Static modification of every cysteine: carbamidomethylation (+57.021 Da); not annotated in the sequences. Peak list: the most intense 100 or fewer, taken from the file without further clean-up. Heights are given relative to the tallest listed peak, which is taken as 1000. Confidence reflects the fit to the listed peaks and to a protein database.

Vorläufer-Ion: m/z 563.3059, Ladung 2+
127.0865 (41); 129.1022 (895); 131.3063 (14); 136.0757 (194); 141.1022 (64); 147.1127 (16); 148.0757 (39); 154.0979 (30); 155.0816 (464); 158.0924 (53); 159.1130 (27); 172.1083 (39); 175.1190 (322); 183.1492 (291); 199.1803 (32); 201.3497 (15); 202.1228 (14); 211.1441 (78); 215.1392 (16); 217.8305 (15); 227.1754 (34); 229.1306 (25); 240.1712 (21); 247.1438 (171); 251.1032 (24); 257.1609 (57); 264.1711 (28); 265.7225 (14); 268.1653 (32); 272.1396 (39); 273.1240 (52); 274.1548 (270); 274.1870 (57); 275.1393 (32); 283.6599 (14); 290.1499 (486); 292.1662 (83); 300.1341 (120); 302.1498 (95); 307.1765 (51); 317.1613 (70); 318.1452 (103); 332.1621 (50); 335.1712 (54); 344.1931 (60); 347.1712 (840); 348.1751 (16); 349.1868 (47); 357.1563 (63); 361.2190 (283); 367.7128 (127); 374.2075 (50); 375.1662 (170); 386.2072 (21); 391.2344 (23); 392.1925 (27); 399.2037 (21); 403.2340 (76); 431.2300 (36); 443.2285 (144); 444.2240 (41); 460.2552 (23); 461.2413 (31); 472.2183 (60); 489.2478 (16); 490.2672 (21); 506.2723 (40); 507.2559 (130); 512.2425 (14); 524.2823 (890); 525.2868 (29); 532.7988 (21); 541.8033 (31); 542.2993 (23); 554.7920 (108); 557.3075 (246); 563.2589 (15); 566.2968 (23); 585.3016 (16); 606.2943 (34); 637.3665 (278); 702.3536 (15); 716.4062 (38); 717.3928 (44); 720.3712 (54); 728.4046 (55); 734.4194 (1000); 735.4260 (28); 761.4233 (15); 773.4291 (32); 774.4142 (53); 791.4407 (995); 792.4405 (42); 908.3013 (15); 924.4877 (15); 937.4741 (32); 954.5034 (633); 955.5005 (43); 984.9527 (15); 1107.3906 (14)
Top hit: (carb)-KYGPIYSVR (0.99)
Elemental formula: C52H80N14O14
Explained intensity: 61%
From protein: Steroid 17-alpha-hydroxylase/17,20 lyase (CYP17A1, P05093)
Location: 59-67
Taxon: Homo sapiens
Residues whose order the peaks leave open: none
Matched peaks:
y1: 175.12
y2: 274.19
y3: 361.22
y4: 524.28
y5: 637.37
y6: 734.42
y6 2+: 367.71
y7: 791.44
y8: 954.50
b1: 172.11
b2: 335.17
b3: 392.19
b4: 489.25
y1-NH3: 158.09
y2-NH3: 257.16
y3-NH3: 344.19
y4-H2O: 506.27
y4-NH3: 507.26
y6-H2O: 716.41
y6-NH3: 717.39
y7-H2O: 773.43
y7-NH3: 774.41
y8-NH3: 937.47
b2-H2O: 317.16
b2-NH3: 318.15
b3-NH3: 375.17
b4-NH3: 472.22
b5-NH3: 585.30
a2: 307.18
prec-NH3 2+: 554.79
int GP-CO: 127.09
int GP: 155.08
int PI-CO: 183.15
int PI: 211.14
int YS: 251.10
int GPI: 268.17
int PIY: 374.21
int YGPI: 431.23
int PIYS: 461.24
imm(Y): 136.08
y4 iso1: 525.29
y6 iso1: 735.43
y7 iso1: 792.44
y8 iso1: 955.50

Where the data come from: Species of origin: Homo sapiens. Recorded for this sample: clinical group: histologically normal; time: fetal; material: testis; extract: basic reversed-phase peptide fractionation; method: basic reversed-phase fractionation, LTQ Orbitrap Elite; fraction: 13. Digestion protease: trypsin. Method used for fragmentation: HCD.